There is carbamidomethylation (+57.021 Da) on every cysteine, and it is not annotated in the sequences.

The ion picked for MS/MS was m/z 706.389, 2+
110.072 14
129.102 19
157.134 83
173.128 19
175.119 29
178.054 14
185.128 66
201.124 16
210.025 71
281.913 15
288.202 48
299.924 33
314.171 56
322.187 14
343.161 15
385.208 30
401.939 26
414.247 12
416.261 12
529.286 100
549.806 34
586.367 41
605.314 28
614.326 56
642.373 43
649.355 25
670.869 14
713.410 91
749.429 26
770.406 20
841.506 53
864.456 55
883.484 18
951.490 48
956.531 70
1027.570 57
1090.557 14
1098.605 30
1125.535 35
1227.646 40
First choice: AIEAADKALPAWR (confident)
PTMs: none | Molecular formula: C64H102N18O18 | Calculated mass: 1410.7619 Da | Share of listed intensity explained: 60% | Species: Pseudomonas aeruginosa | Order not shown by the fragments: P10-W12
Fragment ions: 529.286 -> y4, 713.410 -> y6, 157.134 -> a2, 956.531 -> y8, 185.128 -> b2, 1027.570 -> y9, 314.171 -> b3, 614.326 -> y11²⁺, 841.506 -> y7, 642.373 -> y5, 1227.646 -> y11, 549.806 -> y10²⁺, 385.208 -> b4, 1098.605 -> y10, 175.119 -> y1, 770.406 -> b8, 883.484 -> b9, 670.869 -> y12²⁺

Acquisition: The sample comes from Pseudomonas aeruginosa PAO1. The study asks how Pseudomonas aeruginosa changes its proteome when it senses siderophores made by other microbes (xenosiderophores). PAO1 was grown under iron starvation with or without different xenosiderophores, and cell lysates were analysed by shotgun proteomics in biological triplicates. Cells lysed by sonication; protein precipitated with ammonium acetate in methanol, reduced, alkylated and digested with trypsin; nanoLC-MS/MS on an EASY-nLC 1000 with a Q Exactive Plus, label-free shotgun proteomics. The sample: strain: PAO1; material: cell lysate; medium: iron-starvation medium. Proteolysis was carried out with trypsin.